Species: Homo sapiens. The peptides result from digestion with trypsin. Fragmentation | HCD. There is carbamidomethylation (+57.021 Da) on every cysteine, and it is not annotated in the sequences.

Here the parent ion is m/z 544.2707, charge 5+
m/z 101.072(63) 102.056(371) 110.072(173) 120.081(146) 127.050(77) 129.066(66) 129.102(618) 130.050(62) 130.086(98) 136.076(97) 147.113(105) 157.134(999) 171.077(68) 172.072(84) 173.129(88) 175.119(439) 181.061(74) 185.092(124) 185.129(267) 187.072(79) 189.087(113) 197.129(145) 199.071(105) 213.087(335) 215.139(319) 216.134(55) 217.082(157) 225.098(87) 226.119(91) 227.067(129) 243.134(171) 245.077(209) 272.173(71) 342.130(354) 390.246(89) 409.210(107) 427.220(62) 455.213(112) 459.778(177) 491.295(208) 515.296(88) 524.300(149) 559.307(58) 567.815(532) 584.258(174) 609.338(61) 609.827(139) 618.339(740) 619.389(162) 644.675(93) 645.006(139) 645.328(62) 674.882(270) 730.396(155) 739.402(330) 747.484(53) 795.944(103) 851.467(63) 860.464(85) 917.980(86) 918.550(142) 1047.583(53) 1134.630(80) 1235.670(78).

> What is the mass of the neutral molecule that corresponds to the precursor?
Multiplying (m/z − 1.00728) by 5 gives a neutral mass of 2716.317 Da.

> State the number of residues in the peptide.
Number of residues: 25.

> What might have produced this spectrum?
AIEDEGGNPDEIEITSEGNKKTSKR [confident, 99%]

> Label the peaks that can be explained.
a2 at 157.134; y11++ at 618.339; y10++ at 567.815; y1 at 175.119; imm. E at 102.056; internal-PDE at 342.130; internal-PD at 213.087; y13++ at 739.402; internal-IT at 215.139; y12++ at 674.882; b2 at 185.129; internal-ED at 245.077; y4 at 491.295; y8++ at 459.778; internal-PDEIE at 584.258; internal-IE at 243.134; y5 at 619.389; internal-SE at 217.082; y13-H2O++ at 730.396; y9++ at 524.300; internal-IT-H2O at 197.129; y8 at 918.550; y17+++ iso1 at 645.006; y11-NH3++ at 609.827; internal-ED-H2O at 227.067; internal-PD-CO at 185.092; internal-TS at 189.087; internal-PDEI at 455.213; internal-SE-H2O at 199.071; y14++ at 795.944; y17+++ at 644.675; y3 at 390.246; y9-H2O++ at 515.296; y16++ at 917.980; y15++ at 860.464; internal-GN at 172.072; y10 at 1134.630; internal-EG at 187.072; y11 at 1235.670; internal-TS-H2O at 171.077; y15-H2O++ at 851.467; y11-H2O++ at 609.338; y10-NH3++ at 559.307; internal-SK at 216.134; y9 at 1047.583; y6 at 747.484

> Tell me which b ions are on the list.
b2.